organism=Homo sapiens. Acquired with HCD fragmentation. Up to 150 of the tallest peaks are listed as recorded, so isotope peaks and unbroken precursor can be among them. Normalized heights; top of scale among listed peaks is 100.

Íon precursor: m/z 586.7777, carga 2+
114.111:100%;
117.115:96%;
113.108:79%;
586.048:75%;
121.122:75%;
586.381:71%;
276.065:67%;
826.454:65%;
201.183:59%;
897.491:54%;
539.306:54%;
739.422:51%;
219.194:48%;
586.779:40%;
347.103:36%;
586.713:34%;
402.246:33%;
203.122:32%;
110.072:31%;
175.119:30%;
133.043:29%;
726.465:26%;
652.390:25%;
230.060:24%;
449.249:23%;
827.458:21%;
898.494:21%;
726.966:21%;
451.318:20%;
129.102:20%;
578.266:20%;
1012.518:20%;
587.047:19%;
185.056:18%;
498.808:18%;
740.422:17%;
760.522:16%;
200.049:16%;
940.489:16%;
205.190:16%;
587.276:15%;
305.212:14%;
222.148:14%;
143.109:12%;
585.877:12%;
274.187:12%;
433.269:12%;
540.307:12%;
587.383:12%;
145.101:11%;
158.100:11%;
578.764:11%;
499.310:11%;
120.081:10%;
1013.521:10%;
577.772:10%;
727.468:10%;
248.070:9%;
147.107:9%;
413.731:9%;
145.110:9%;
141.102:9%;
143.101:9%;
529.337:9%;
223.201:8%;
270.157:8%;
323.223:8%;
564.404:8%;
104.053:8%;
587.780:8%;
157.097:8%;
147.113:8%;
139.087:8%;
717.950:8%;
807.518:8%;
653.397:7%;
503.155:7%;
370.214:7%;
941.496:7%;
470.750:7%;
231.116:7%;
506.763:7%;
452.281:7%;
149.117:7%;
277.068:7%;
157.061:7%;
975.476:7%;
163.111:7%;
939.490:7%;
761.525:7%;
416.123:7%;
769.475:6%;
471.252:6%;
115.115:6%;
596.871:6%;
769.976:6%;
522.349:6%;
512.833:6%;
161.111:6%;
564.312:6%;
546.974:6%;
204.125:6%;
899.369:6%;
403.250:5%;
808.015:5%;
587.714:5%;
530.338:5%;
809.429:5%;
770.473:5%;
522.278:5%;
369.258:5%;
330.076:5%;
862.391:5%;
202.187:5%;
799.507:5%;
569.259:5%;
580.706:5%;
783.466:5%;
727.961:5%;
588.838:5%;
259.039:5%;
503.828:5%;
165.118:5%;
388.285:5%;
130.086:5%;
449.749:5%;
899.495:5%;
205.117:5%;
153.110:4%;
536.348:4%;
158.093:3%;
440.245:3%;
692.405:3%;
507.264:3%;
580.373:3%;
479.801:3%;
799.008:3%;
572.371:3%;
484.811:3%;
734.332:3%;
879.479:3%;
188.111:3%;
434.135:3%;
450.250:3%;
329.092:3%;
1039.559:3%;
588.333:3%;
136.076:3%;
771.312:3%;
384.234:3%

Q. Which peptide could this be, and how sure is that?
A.
1. C[Carbamidomethyl]DASSLHQVR (0.99)

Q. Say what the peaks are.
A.
110.072	H immonium
133.043	a1
158.093	y1-NH3
175.119	y1
248.070	a2
274.187	y2
276.065	b2
277.068	b2 isotope
329.092	b3-H2O
347.103	b3
370.214	y6 2+
384.234	y3-H2O
402.246	y3
403.250	y3 isotope
413.731	y7 2+
416.123	b4-H2O
434.135	b4
440.245	y8-H2O 2+
449.249	y8 2+
449.749	y8 2+ isotope
450.250	y8 2+ 2nd isotope
503.155	b5-H2O
506.763	y9 2+
507.264	y9 2+ isotope
522.278	y4-NH3
539.306	y4
540.307	y4 isotope
577.772	parent-H2O 2+
578.266	parent-NH3 2+
578.764	parent-NH3 2+ isotope
586.779	parent 2+
587.276	parent 2+ isotope
587.780	parent 2+ 2nd isotope
652.390	y5
653.397	y5 isotope
739.422	y6
740.422	y6 isotope
771.312	b7
809.429	y7-NH3
826.454	y7
827.458	y7 isotope
879.479	y8-H2O
897.491	y8
898.494	y8 isotope
899.369	b8
899.495	y8 2nd isotope
1012.518	y9
1013.521	y9 isotope

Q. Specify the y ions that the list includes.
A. y1, y2, y3, y4, y5, y6, y7, y8 and y9.